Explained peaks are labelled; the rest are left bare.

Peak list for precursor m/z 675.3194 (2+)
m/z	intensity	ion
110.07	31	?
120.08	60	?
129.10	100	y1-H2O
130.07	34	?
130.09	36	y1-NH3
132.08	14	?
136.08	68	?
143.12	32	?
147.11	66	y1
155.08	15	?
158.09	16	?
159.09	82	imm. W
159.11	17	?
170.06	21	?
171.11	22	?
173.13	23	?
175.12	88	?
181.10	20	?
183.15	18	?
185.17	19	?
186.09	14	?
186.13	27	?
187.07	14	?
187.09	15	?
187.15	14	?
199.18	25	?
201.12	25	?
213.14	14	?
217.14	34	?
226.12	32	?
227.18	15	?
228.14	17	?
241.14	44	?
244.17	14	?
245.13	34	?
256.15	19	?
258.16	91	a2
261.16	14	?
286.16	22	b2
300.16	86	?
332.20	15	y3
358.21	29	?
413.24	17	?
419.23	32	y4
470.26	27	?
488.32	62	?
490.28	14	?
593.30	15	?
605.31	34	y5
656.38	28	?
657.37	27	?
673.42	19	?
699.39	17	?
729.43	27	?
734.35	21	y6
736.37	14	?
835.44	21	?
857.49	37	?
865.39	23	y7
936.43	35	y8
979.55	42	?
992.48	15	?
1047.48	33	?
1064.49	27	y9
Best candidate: WVQAMEWSGQK
Confidence in the match: confident, 99%
Other candidates: none close
Theoretical neutral mass: 1348.6234 Da; Precursor error: +0.6 ppm; Cleavages seen: 8 of 10; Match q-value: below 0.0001

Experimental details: Proteolysis was carried out with trypsin. Fragmentation by HCD.